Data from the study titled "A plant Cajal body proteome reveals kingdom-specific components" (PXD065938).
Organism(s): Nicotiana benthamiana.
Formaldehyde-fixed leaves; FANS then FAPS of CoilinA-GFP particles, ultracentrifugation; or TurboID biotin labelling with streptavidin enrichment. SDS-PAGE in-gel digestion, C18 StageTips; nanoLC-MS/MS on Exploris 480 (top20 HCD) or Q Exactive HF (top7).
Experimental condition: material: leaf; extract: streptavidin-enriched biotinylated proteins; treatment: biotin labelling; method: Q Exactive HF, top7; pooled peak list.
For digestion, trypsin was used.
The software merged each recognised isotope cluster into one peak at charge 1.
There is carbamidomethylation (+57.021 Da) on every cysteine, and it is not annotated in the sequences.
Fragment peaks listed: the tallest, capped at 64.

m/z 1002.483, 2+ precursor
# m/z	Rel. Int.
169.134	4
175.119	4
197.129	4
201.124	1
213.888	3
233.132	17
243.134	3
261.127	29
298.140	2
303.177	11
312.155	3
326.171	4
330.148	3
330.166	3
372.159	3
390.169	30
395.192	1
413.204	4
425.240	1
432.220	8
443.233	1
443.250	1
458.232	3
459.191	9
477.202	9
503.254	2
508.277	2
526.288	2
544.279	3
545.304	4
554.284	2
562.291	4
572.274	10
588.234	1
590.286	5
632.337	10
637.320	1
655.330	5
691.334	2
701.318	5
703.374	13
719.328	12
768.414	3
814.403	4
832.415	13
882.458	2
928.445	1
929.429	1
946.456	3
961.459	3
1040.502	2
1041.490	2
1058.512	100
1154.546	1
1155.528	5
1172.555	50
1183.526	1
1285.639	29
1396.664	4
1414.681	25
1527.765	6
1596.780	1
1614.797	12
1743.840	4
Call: M[Oxidation]LQ[Deamidated]SLELNPEEASLEQR [almost certain, 99%]
Modifications: oxidation on M1 and deamidation on Q3
Formula: C83H138N22O33S
Calculated monoisotopic mass: 2002.9517 Da
Matched intensity: 94%
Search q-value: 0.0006
From protein: Uncharacterized protein LOC104216841 isoform X1 (LOC104216841, A0A1U7VTN0)
Observed mass: 2002.951 Da
Residues whose order the peaks leave open: M1-L2
Peaks accounted for: y1 = 175.12; b2-CH4SO = 197.13; int(SL) = 201.12; a2 = 233.13; int(LQ[Deamidated]) = 243.13; b2 = 261.13; y2 = 303.18; int(LQ[Deamidated]S-H2O) = 312.16; b3-CH4SO = 326.17; int(LQ[Deamidated]S) = 330.17; b3-H2O = 372.16; b3 = 390.17; b4-CH4SO = 413.20; y3 = 432.22; int(LQ[Deamidated]SL) = 443.25; b4-H2O = 459.19; b4 = 477.20; b5-CH4SO = 526.29; y4 = 545.30; a5 = 562.29; b5-H2O = 572.27; b5 = 590.29; y5 = 632.34; b6-CH4SO = 655.33; a6 = 691.33; b6-H2O = 701.32; y6 = 703.37; b6 = 719.33; b7-CH4SO = 768.41; b7-H2O = 814.40; b7 = 832.42; b8-CH4SO = 882.46; b8-H2O = 928.45; b8-NH3 = 929.43; b8 = 946.46; y8 = 961.46; y9-H2O = 1040.50; y9-NH3 = 1041.49; y9 = 1058.51; b10-H2O = 1154.55; b10-NH3 = 1155.53; b10 = 1172.56; y11 = 1285.64; y12-H2O = 1396.66; y12 = 1414.68; y13 = 1527.77; y14-H2O = 1596.78; y14 = 1614.80; y15 = 1743.84